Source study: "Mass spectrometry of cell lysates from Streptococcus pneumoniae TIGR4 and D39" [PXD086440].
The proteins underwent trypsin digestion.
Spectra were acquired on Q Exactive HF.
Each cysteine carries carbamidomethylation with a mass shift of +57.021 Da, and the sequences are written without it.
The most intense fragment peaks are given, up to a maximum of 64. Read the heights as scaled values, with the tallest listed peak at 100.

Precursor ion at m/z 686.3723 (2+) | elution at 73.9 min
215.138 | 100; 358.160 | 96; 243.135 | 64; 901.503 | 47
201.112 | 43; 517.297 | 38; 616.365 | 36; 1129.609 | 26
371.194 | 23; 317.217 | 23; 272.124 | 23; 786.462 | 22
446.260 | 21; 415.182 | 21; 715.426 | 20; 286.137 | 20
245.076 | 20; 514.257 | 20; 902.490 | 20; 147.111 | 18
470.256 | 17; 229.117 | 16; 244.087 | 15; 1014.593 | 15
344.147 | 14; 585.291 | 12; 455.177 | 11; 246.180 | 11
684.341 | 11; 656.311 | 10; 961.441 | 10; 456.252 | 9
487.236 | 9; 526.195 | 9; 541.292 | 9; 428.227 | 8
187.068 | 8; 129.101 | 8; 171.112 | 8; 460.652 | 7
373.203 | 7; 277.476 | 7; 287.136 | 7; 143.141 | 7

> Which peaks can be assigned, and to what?
129.101: y1-H2O+
147.111: y1+
171.112: int. AV
215.138: a2+
229.117: int. DI
243.135: b2+
245.076: int. ED
246.180: y2+
272.124: int. AEA
286.137: int. DAV
317.217: y3+
344.147: int. DID
358.160: b3+
371.194: int. VAEA
415.182: int. DIDA
446.260: y4+
517.297: y5+
616.365: y6+
715.426: y7+
786.462: y8+
901.503: y9+
1014.593: y10+
1129.609: y11+

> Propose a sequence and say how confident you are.
IEDIDAVVAEAVK [99%]

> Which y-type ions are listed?
y1, y2, y3, y4, y5, y6, y7, y8, y9, y10 and y11.

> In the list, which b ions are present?
b2 and b3.

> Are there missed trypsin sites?
No missed sites.